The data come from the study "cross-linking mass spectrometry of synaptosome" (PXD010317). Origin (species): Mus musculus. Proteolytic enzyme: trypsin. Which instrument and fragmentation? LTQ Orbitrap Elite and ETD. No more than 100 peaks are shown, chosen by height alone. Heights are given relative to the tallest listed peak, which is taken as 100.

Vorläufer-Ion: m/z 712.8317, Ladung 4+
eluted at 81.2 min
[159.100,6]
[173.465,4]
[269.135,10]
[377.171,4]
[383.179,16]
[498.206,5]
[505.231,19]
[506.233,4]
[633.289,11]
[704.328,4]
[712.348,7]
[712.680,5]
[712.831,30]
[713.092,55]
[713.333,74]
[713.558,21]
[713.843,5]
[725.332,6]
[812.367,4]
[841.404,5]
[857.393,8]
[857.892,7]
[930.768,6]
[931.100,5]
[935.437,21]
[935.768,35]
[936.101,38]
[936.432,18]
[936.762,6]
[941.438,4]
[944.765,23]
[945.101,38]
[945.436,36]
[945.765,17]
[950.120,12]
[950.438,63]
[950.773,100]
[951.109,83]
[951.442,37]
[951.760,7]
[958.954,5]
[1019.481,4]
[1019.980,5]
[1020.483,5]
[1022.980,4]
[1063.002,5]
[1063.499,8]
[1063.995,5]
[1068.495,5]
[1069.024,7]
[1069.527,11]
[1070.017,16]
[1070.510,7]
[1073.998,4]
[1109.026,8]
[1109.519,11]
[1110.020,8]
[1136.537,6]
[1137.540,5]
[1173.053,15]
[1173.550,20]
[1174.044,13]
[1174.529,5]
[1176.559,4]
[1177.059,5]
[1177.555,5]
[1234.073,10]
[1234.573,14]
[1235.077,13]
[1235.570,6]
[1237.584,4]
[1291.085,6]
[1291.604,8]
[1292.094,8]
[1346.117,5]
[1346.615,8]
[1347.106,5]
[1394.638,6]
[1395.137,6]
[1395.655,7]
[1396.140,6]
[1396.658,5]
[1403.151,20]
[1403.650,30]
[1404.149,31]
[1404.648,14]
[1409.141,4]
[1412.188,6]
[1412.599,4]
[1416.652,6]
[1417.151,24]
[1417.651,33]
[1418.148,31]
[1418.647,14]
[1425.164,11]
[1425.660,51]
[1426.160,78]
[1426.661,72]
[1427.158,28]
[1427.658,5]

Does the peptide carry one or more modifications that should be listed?
Yes; oxidation on M23.

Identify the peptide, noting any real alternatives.
NHNDLNSVPQEPYRFSETAQQAM[Oxidation]R (99%)

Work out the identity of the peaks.
950.438 y8, 159.100 z1, 377.171 z3, 505.231 z4, 633.289 z5, 704.328 z6, 857.393 z14++, 1019.481 z17++, 1063.002 z18++, 1176.559 z20++, 1234.073 z21++, 1291.085 z22++, 269.135 c2, 383.179 c3, 498.206 c4, 725.332 c6, 812.367 c7, 1136.537 c10, 841.404 c14++, 1022.980 c17++, 1109.026 c19++, 1173.053 c20++, 1346.117 c23++, 712.831 precursor++++, 506.233 z4 iso1, 857.892 z14++ iso1, 951.442 y8 iso1, 1019.980 z17++ iso1, 1020.483 z17++ iso2, 1063.499 z18++ iso1, 1063.995 z18++ iso2, 1109.519 c19++ iso1, 1110.020 c19++ iso2, 1137.540 c10 iso1, 1173.550 c20++ iso1, 1174.044 c20++ iso2, 1177.059 z20++ iso1, 1177.555 z20++ iso2, 1234.573 z21++ iso1, 1235.077 z21++ iso2, 1235.570 z21++ iso3, 1346.615 c23++ iso1, 1347.106 c23++ iso2

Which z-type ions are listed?
z1, z3, z4, z5, z6, z14, z17, z18, z20, z21 and z22.

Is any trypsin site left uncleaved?
1, on the C-terminal side of R14.

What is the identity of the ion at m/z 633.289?
That's z5 at m/z 633.289, in other words the last 5 residues (QQAMR), charge 1+.

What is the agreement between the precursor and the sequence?
Using the theoretical m/z of 712.8321, one obtains an error of -0.6 ppm.